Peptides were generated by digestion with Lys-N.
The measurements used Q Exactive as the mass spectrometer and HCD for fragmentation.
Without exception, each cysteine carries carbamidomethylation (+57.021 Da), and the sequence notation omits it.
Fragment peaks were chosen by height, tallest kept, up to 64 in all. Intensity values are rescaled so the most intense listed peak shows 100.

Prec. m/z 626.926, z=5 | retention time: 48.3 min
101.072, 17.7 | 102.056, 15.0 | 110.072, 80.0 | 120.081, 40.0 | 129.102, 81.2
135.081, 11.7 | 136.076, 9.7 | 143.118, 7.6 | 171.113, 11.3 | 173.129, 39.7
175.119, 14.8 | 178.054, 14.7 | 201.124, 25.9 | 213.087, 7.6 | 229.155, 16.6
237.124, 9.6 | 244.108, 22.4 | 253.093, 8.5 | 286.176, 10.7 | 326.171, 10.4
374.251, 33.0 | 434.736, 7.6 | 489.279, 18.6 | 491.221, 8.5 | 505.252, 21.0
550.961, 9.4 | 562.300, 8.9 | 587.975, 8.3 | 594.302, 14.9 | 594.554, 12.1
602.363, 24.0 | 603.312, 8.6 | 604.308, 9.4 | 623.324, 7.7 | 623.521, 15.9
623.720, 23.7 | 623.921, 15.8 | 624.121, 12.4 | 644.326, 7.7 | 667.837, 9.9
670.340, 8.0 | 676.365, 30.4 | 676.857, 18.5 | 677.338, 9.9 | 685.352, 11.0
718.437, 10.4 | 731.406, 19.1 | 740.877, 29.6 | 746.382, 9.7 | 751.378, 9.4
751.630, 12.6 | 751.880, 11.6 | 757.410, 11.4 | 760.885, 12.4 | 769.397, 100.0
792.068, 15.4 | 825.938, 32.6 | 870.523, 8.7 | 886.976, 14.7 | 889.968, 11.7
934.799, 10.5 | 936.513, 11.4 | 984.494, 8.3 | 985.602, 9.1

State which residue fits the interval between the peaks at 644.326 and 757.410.
Between the peaks lies a gap of 113.084, matching leucine or isoleucine (L/I), for which the residue mass is 113.084.

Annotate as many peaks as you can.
{"175.119": "y1", "374.251": "y3", "489.279": "y4", "602.363": "y5", "731.406": "y6", "434.736": "y7²⁺", "676.365": "y12²⁺", "769.397": "y14²⁺", "825.938": "y15²⁺", "550.961": "y15³⁺", "889.968": "y16²⁺", "670.340": "y18³⁺", "746.382": "y20³⁺", "792.068": "y21³⁺", "934.799": "y25³⁺", "644.326": "b6", "757.410": "b7", "505.252": "b9²⁺", "760.885": "y14-NH3²⁺", "603.312": "b11-H2O²⁺", "667.837": "b12-H2O²⁺", "623.324": "precursor-H2O⁵⁺", "623.521": "precursor-NH3⁵⁺", "143.118": "internal LG-CO", "171.113": "internal LG", "173.129": "internal SL-CO", "201.124": "internal SL", "253.093": "internal HD", "101.072": "Imm-Q", "102.056": "Imm-E", "110.072": "Imm-H", "623.720": "precursor-NH3⁵⁺ isotope", "623.921": "precursor-NH3⁵⁺ 2nd isotope", "624.121": "precursor-NH3⁵⁺ 3rd isotope"}

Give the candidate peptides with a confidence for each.
#1 KSLADEIHDLTEQLGEGGRNVHEIDKAR, confident

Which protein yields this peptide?
Paramyosin (A0A1I8JI03), residues 1529 to 1556; it is shared, with other genes numbering 3.

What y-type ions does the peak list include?
y1, y3, y4, y5, y6, y7, y12, y14, y15, y16, y18, y20, y21 and y25.

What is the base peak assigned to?
The signal at m/z 769.397 corresponds to y14²⁺, namely the last 14 residues (GEGGRNVHEIDKAR), charge 2+.

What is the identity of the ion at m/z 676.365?
The peak at m/z 676.365 is the ion y12²⁺, which here means the last 12 residues (GGRNVHEIDKAR), charge 2+.